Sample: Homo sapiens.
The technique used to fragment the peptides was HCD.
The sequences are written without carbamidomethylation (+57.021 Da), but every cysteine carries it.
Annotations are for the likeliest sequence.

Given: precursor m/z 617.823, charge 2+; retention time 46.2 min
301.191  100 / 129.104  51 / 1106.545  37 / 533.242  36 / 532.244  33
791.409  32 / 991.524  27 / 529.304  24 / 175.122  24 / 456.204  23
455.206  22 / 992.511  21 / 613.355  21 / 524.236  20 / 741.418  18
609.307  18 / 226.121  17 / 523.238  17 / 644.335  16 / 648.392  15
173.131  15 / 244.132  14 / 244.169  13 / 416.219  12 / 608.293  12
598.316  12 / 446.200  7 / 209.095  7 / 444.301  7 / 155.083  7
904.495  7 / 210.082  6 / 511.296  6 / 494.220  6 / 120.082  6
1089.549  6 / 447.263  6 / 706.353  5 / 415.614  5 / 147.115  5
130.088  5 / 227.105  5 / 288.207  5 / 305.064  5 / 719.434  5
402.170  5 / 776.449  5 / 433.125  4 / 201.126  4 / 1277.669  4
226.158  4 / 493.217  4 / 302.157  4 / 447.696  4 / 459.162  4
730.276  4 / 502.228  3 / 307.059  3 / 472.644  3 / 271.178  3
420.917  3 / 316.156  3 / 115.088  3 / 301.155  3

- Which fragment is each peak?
  147.12: y1 +K
244.17: y2 +P
301.19: y3 +G
416.22: y4 +D
529.30: y5 +L
644.34: y6 +D
791.41: y7 +F
904.50: y8 +L
991.52: y9 +S
1106.55: y10 +D
244.13: b2 +KD
706.35: b6
129.10: y1-H2O
130.09: y1-NH3
226.16: y2-H2O
511.30: y5-H2O
226.12: b2-H2O
227.11: b2-NH3
609.31: prec-NH3++
155.08: internal-GP
173.13: internal-SL-CO
201.13: internal-SL
316.16: internal-DSL
120.08: imm(F)

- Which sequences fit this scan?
  KDSLFDLDGPK, 0.99